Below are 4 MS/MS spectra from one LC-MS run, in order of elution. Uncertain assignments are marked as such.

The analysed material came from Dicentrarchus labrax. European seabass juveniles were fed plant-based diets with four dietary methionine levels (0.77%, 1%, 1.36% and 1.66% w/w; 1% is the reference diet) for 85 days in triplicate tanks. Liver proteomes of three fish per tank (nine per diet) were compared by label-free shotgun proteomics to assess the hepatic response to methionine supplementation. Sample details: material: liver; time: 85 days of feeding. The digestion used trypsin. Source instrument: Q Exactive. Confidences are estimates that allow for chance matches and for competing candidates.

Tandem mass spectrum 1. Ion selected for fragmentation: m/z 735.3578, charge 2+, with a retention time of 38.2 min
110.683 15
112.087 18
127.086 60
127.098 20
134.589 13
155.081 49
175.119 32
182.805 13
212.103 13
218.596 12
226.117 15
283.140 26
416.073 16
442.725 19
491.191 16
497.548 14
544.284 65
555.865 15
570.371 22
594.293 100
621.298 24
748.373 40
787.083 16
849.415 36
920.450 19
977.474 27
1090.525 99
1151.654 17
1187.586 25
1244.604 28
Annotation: 112.087 -> R-NH3 immonium, 127.086 -> a2, 155.081 -> b2, 175.119 -> y1, 226.117 -> b3, 283.140 -> b4, 544.284 -> y6, 594.293 -> y13^2, 621.298 -> b8, 748.373 -> y8, 849.415 -> y9, 920.450 -> y10, 977.474 -> y11, 1090.525 -> y12, 1187.586 -> y13, 1244.604 -> y14
Proposed peptides:
1. GPAGPP[Oxidation]GATGFP[Oxidation]GAAGR, 75%
2. another sequence or form, 25%

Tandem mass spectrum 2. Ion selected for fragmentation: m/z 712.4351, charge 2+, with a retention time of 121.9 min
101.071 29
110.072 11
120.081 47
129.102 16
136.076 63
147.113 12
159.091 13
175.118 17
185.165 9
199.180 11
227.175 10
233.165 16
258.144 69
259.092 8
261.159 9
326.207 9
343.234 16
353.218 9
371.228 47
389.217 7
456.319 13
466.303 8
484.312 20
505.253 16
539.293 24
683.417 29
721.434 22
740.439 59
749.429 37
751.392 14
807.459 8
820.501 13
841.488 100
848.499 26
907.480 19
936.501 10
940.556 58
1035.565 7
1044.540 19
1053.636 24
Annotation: 175.118 -> y1, 199.180 -> LL-CO internal, 227.175 -> LL internal, 258.144 -> b3, 343.234 -> a4, 353.218 -> b4-H2O, 371.228 -> b4, 456.319 -> a5, 466.303 -> b5-H2O, 484.312 -> b5, 683.417 -> y6, 740.439 -> y7, 841.488 -> y8, 940.556 -> y9, 1053.636 -> y10
Proposed peptides:
1. SGLLLVTGPLALNR, 99%
Molecular formula: C64H114N18O18
Backbone bonds with an ion: 7 of 13
Order taken from the database: S1-L3, P9-N13

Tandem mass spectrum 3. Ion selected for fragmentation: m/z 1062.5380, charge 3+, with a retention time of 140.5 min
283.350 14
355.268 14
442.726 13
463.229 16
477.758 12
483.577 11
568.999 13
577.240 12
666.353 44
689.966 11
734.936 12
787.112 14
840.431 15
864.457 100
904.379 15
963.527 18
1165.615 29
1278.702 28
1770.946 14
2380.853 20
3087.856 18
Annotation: 463.229 -> PHLD internal, 666.353 -> y6, 840.431 -> b9-NH3, 864.457 -> y8, 963.527 -> y9, 1165.615 -> y11, 1278.702 -> y12
Proposed peptides:
1. VGLLSMANAGPNTN[Deamidated]GSQFFITTVPTPHLDGK, 40%
2. VGLLSMANAGPN[Deamidated]TNGSQFFITTVPTPHLDGK, 10%
3. VGLLSMAN[Deamidated]AGPNTNGSQFFITTVPTPHLDGK, 5%
4. another sequence or form, 45%

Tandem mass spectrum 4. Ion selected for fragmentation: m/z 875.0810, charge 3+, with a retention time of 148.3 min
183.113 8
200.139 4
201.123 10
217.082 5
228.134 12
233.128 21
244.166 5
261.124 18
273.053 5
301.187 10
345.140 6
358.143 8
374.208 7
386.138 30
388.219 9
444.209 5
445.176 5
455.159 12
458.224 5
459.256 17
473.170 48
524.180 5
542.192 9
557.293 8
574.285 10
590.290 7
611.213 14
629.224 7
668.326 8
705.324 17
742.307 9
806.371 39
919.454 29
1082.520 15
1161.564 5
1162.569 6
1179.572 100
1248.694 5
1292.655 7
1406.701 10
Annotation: 183.113 -> LS-H2O internal, 200.139 -> IN-CO internal, 201.123 -> LS internal, 217.082 -> TD internal, 228.134 -> IN internal, 233.128 -> PY-CO internal, 244.166 -> y2, 261.124 -> PY internal, 273.053 -> b2, 301.187 -> y3, 345.140 -> QTD internal, 358.143 -> a3, 374.208 -> LPY internal, 386.138 -> b3, 388.219 -> y4, 444.209 -> TDIN internal, 445.176 -> a4, 455.159 -> b4-H2O, 458.224 -> LQTD internal, 459.256 -> y5, 473.170 -> b4, 542.192 -> b5-H2O, 574.285 -> y6, 590.290 -> y11^2, 629.224 -> b6-H2O, 705.324 -> y7, 742.307 -> b7-H2O, 806.371 -> y8, 919.454 -> y9, 1082.520 -> y10, 1161.564 -> y11-H2O, 1162.569 -> y11-H2O+i, 1179.572 -> y11, 1292.655 -> y12, 1406.701 -> y13
Proposed peptides:
1. C[Pyro-carbamidomethyl]ELSSSLQTDINLPYLTMDASGPK, 75%
2. another sequence or form, 25%